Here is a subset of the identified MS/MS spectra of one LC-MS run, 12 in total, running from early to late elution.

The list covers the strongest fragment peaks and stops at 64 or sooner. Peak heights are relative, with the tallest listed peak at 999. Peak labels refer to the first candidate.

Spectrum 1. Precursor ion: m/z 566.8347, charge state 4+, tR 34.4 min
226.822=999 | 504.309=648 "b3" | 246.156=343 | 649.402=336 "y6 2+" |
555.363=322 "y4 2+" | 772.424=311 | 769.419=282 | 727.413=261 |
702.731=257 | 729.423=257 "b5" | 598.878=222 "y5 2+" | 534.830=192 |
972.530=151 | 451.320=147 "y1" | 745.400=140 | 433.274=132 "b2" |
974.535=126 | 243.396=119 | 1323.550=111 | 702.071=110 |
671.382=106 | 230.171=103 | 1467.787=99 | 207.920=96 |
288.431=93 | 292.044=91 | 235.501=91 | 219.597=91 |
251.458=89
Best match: [TMTpro]-GAAPQTHTSPEK[TMTpro]K[TMTpro] [firm]
PTMs: a TMTpro tag on the N-terminus, a TMTpro tag on K12 and a TMTpro tag on K13
Formula: C81[13C]21H169N21[15N]6O29
Error: -0.4 ppm
Matched intensity: 33%
Bond coverage: 7 of 12
Protein: Putative transcriptional regulator (Bd2155, Q6ML63)
Precursor neutral mass: 2263.310 Da
Stretches of unproven order: G1-A2, P4-Q5, T6-H7, P10-K12

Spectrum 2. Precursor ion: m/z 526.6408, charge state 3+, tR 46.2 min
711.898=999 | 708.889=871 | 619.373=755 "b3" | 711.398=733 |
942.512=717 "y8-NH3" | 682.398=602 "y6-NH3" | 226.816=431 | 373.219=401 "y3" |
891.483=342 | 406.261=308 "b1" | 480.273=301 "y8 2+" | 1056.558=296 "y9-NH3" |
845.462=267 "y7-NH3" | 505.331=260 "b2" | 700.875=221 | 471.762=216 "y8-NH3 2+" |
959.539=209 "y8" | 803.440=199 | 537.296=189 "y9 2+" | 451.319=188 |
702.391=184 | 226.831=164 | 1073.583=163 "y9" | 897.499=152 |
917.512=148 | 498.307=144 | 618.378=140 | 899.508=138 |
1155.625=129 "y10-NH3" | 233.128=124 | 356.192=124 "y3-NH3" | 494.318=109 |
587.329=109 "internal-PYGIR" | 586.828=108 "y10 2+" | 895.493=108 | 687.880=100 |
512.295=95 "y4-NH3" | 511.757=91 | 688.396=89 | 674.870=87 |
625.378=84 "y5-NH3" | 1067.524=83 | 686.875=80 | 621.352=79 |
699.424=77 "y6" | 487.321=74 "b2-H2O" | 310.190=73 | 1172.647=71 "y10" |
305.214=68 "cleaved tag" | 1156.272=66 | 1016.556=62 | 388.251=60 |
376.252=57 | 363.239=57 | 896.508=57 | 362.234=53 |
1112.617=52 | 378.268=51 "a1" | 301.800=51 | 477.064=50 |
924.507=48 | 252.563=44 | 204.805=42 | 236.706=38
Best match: [TMTpro]-TVNPYGIRPTR [firm]
PTMs: a TMTpro tag on the N-terminus
Formula: C64[13C]7H117N19[15N]2O19
Error: -0.3 ppm
Matched intensity: 45%
Bond coverage: 5 of 10
Protein: Uncharacterized protein (Bd2443, Q6MKF1)
Precursor neutral mass: 1576.901 Da
Stretches of unproven order: P4-Y5, G6-R8, P9-R11

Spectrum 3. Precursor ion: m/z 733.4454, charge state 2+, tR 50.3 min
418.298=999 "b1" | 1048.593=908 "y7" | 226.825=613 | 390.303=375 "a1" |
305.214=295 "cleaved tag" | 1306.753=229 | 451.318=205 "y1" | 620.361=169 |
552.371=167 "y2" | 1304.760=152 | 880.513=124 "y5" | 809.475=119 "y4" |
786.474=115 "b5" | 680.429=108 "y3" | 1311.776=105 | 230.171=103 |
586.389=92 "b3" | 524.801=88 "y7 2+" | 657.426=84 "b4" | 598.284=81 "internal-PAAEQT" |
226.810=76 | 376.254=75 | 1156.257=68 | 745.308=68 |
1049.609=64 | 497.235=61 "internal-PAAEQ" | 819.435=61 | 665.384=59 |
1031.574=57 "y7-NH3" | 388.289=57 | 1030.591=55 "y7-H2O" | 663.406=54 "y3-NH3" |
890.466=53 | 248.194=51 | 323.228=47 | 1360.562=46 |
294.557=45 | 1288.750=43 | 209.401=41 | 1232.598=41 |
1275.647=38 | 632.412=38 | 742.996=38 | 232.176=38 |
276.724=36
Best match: [TMTpro]-LPAAEQTK[TMTpro] [firm]
PTMs: a TMTpro tag on the N-terminus and a TMTpro tag on K8
Formula: C53[13C]14H114N12[15N]4O19
Error: -2.4 ppm
Matched intensity: 62%
Bond coverage: 6 of 7
Protein: PLD phosphodiesterase domain-containing protein (Bd3603, Q6MHE6)
Precursor neutral mass: 1464.876 Da
Stretches of unproven order: P2-A3

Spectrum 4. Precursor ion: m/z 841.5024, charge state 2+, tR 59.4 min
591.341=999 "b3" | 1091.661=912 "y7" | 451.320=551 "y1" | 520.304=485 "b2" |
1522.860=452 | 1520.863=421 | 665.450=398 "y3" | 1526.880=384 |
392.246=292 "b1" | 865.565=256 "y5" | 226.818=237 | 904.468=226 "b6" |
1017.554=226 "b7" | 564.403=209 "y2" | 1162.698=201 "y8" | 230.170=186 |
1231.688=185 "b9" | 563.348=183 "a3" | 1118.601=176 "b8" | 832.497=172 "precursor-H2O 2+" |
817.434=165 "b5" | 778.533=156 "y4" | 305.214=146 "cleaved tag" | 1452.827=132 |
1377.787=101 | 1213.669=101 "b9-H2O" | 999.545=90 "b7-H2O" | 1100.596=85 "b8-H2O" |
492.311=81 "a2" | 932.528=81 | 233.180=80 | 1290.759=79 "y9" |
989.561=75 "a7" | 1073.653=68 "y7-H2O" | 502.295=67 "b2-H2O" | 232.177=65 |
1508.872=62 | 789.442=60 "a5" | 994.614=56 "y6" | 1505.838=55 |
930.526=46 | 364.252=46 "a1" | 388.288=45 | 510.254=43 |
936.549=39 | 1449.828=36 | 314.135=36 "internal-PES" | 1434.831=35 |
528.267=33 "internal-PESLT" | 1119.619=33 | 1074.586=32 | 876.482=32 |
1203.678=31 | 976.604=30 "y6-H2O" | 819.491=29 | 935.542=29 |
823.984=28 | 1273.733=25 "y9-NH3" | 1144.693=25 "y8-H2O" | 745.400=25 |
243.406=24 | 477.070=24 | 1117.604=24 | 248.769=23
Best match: [TMTpro]-SQAPESLTLK[TMTpro] [firm]
PTMs: a TMTpro tag on the N-terminus and a TMTpro tag on K10
Formula: C62[13C]14H130N14[15N]4O23
Error: -0.3 ppm
Matched intensity: 71%
Bond coverage: 9 of 9
Protein: PhoD-like phosphatase metallophosphatase domain-containing protein (Bd2384, Q6MKK4)
Precursor neutral mass: 1680.990 Da
Stretches of unproven order: none

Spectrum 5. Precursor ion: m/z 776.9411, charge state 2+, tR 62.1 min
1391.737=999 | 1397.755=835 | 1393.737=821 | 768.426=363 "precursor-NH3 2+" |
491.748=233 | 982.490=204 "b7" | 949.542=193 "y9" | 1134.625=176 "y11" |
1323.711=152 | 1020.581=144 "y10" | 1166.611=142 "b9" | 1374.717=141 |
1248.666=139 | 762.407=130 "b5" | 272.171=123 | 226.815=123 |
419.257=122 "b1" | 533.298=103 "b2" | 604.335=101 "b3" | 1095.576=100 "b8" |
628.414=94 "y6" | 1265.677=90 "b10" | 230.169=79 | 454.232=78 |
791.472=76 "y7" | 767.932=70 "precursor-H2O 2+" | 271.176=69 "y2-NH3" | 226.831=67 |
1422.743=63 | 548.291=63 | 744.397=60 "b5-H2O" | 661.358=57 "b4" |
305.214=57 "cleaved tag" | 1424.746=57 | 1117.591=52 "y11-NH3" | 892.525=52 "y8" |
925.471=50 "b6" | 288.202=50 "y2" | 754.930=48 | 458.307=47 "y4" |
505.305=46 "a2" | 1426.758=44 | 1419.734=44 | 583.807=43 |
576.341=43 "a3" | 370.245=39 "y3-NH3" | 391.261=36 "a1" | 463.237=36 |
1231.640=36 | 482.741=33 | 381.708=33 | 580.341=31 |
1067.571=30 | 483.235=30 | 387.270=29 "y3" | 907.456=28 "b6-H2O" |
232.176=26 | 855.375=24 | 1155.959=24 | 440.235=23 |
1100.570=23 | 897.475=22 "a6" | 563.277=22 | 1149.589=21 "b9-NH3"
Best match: [TMTpro]-NNAGTYGLAVIR [firm]
PTMs: a TMTpro tag on the N-terminus
Formula: C62[13C]7H114N18[15N]2O20
Error: -1.1 ppm
Matched intensity: 39%
Bond coverage: 10 of 11
Protein: Putative glutamate--cysteine ligase (gshA, Q6MH05)
Precursor neutral mass: 1551.868 Da
Stretches of unproven order: I11-R12

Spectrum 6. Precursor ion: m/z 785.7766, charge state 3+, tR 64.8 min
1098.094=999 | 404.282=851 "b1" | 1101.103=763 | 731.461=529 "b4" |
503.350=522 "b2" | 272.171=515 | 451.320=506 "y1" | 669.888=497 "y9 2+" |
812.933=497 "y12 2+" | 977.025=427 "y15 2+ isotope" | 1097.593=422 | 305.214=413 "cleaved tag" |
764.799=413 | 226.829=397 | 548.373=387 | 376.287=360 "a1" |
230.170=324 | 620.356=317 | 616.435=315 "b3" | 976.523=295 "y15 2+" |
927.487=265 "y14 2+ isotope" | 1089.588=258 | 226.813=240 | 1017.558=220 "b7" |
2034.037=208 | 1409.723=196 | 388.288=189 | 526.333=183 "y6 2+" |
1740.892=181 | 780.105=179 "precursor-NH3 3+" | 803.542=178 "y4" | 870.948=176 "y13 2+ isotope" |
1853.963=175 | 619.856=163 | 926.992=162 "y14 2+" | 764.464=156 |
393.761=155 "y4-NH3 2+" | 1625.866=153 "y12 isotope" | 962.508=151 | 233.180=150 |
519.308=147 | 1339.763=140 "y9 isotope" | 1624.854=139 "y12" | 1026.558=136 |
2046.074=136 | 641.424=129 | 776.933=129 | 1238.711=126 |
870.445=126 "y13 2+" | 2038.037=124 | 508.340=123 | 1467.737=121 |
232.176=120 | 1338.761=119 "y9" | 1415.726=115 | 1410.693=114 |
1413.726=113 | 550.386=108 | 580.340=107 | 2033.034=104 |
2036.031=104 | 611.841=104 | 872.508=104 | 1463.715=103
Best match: [TMTpro]-VVIDGNDTGEFTPVRK[TMTpro] [firm]
PTMs: a TMTpro tag on the N-terminus and a TMTpro tag on K16
Formula: C92[13C]14H173N23[15N]4O32
Error: -0.5 ppm
Matched intensity: 45%
Bond coverage: 8 of 15
Protein: Pkn protein (pkn, Q6MIK7)
Precursor neutral mass: 2354.308 Da
Stretches of unproven order: G5-D7, T8-E10, F11-T12, P13-R15

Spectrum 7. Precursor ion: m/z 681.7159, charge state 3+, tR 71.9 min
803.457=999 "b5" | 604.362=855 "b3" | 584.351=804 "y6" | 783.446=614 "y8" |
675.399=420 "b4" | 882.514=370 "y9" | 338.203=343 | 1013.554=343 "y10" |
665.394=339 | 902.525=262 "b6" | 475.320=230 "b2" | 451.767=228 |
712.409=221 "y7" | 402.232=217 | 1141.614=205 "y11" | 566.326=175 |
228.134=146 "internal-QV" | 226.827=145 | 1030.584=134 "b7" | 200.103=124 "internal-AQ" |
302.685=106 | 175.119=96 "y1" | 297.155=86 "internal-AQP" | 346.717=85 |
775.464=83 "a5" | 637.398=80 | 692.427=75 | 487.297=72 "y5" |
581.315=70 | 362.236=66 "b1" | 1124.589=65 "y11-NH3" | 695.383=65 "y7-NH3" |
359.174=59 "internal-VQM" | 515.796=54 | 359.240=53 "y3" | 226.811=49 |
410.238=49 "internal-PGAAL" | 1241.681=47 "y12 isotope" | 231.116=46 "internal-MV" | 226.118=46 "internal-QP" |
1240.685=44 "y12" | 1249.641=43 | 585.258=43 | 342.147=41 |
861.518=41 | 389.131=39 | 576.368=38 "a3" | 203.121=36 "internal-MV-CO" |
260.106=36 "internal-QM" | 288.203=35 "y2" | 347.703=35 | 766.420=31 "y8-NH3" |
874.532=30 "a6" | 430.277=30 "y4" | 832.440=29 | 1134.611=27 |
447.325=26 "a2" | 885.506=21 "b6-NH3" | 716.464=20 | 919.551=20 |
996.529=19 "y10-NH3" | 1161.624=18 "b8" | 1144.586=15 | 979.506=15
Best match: [TMTpro]-GLEAQVQMVAQPGAALR [firm]
PTMs: a TMTpro tag on the N-terminus
Formula: C82[13C]7H152N24[15N]2O26S
Error: -0.4 ppm
Matched intensity: 75%
Bond coverage: 16 of 16
Protein: DUF4097 domain-containing protein (Bd2093, Q6MLC0)
Precursor neutral mass: 2042.126 Da
Stretches of unproven order: none

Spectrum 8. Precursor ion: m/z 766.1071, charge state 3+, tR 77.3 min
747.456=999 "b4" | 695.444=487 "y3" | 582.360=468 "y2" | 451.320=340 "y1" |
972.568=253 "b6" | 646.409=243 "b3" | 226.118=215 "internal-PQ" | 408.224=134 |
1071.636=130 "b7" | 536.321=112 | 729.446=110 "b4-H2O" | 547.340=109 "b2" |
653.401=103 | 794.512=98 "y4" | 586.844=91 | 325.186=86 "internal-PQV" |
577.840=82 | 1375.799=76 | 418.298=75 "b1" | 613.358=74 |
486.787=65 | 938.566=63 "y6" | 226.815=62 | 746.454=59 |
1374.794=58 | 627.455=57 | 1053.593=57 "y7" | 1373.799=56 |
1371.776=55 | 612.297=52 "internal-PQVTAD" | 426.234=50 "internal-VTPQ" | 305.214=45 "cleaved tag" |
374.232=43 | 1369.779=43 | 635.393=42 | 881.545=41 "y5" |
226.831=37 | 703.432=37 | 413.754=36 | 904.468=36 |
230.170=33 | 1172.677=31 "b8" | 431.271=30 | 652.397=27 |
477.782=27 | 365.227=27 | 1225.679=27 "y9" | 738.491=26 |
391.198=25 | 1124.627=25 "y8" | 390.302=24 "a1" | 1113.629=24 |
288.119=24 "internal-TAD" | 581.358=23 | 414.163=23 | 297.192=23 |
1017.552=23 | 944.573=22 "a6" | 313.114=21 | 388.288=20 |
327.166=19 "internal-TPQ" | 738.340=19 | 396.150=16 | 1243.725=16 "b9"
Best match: [TMTpro]-LEVTPQVTADGSVIMK[TMTpro] [firm]
PTMs: a TMTpro tag on the N-terminus and a TMTpro tag on K16
Formula: C89[13C]14H176N20[15N]4O31S
Error: -0.5 ppm
Matched intensity: 70%
Bond coverage: 14 of 15
Protein: Fimbrial assembly protein (pilQ, Q6MPI6)
Precursor neutral mass: 2295.299 Da
Stretches of unproven order: P5-Q6
Likely interfering peptide: [TMTpro]-IQNEDLIILR/2 at m/z 765.96, with y5 627.455, b5 904.468, b6 1017.552, y9 1113.629

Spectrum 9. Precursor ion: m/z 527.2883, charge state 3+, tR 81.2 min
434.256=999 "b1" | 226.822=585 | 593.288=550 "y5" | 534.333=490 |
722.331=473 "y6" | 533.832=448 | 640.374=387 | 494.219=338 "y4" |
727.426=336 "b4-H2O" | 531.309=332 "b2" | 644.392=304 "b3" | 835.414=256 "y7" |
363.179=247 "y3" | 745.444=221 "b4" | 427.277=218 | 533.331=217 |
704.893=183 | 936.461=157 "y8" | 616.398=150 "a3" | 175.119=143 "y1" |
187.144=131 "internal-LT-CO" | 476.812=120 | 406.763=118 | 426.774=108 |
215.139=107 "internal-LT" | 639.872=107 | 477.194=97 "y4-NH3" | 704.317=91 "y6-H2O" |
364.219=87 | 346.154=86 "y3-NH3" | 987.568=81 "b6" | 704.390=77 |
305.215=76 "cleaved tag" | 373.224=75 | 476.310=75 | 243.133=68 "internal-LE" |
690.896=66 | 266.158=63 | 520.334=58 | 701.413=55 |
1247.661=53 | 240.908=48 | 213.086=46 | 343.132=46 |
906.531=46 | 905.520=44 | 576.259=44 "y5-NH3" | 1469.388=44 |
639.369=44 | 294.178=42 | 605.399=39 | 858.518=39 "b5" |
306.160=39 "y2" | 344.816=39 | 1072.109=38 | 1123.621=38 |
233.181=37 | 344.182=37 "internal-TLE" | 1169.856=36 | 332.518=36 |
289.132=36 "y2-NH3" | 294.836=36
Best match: [TMTpro]-EPLTLEVMGMR [firm]
PTMs: a TMTpro tag on the N-terminus
Formula: C62[13C]7H119N15[15N]2O20S2
Error: -0.2 ppm
Matched intensity: 56%
Bond coverage: 10 of 10
Protein: Hypothetical zinc metalloprotease (Bd3787, Q6MGY2)
Precursor neutral mass: 1578.843 Da
Stretches of unproven order: none

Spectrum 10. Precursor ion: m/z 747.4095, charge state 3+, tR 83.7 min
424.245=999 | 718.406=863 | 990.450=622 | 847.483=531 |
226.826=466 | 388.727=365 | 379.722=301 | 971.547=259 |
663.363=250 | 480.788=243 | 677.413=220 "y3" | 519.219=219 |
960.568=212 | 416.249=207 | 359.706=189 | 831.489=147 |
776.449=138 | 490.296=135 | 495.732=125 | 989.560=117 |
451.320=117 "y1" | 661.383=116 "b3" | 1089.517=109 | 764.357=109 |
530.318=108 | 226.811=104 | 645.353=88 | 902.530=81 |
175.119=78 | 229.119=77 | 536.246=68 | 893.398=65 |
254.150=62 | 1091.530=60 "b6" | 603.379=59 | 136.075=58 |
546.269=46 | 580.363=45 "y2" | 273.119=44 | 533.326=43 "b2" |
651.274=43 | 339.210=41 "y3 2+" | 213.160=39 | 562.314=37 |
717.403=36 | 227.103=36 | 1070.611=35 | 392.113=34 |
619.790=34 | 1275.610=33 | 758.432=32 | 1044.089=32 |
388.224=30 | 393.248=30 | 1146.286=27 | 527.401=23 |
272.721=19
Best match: [TMTpro]-LDQWDEM[Oxidation]VLLPEK[TMTpro] [good]
PTMs: a TMTpro tag on the N-terminus, oxidation on M7 and a TMTpro tag on K13
Formula: C89[13C]14H164N18[15N]4O30S
Error: +0.5 ppm
Matched intensity: 7%
Bond coverage: 6 of 12
Protein: 6-carboxy-5,6,7,8-tetrahydropterin synthase (Bd1864, Q6MLZ0)
Precursor neutral mass: 2239.207 Da
Stretches of unproven order: L1-D2, W4-E6, M7-L10

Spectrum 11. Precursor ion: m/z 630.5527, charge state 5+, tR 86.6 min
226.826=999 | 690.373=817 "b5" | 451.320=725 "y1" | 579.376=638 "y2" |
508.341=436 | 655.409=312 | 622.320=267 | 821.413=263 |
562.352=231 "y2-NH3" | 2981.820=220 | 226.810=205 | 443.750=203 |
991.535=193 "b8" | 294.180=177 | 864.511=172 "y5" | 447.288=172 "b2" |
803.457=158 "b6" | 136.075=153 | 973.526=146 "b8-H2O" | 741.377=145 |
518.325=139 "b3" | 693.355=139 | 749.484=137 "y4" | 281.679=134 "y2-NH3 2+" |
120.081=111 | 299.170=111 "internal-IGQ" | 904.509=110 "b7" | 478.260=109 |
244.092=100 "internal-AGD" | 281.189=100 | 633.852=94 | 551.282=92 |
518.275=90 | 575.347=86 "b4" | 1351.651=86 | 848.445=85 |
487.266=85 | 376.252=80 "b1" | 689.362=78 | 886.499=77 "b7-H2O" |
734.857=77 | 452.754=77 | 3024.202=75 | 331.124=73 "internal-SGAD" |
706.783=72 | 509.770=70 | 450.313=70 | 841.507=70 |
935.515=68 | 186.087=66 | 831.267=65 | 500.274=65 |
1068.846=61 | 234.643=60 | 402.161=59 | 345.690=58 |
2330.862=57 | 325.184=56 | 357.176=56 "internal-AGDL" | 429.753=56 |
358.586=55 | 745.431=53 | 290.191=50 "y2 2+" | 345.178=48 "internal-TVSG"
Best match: [TMTpro]-AAAGDLTSPITVSGADAIGQLADGIQK[TMTpro] [good]
PTMs: a TMTpro tag on the N-terminus and a TMTpro tag on K27
Formula: C124[13C]14H232N32[15N]4O46
Error: -0.0 ppm
Matched intensity: 44%
Bond coverage: 12 of 26
Protein: Methyl-accepting chemotaxis protein (mcpA, Q6MJE7)
Precursor neutral mass: 3147.727 Da
Stretches of unproven order: P9-A22, G24-I25
Likely interfering peptide: [TMTpro]-MDAAQLTEEGYYSVFGK[TMTpro]/4 at m/z 630.08, with y2 508.341, b2 551.282, b3 622.320, y3 655.409, b4 693.355, b5 821.413, y5 841.507

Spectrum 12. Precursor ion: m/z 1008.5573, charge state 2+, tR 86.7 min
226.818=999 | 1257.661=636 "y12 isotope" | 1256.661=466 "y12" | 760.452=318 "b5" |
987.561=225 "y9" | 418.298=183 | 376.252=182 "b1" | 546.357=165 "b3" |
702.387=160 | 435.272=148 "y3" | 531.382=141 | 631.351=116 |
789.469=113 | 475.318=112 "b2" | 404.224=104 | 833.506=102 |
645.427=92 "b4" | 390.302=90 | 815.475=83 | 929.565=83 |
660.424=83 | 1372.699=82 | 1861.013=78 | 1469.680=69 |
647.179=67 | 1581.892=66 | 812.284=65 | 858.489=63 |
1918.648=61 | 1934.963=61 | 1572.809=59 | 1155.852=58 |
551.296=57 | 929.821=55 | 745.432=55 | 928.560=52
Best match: [TMTpro]-AVAVDPGDAGPVIDFLR [good]
PTMs: a TMTpro tag on the N-terminus
Formula: C85[13C]7H147N21[15N]2O27
Error: -0.6 ppm
Matched intensity: 42%
Bond coverage: 7 of 16
Protein: Hydroxyacylglutathione hydrolase (gloB, Q6ML19)
Precursor neutral mass: 2015.100 Da
Stretches of unproven order: P6-D8, A9-D14, F15-R17

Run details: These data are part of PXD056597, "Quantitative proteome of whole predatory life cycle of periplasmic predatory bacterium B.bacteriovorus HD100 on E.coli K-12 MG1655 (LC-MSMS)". The analysed material came from Bdellovibrio bacteriovorus HD100. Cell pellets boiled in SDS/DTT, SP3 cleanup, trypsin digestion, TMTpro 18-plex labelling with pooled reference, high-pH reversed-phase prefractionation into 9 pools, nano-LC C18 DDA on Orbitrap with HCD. Sample details: strain: HD100 and K-12 MG1655; material: cell pellet; genotype: wild type; medium: Ca/HEPES buffer. The proteins had been digested by trypsin. The spectra were recorded on Orbitrap Fusion Lumos.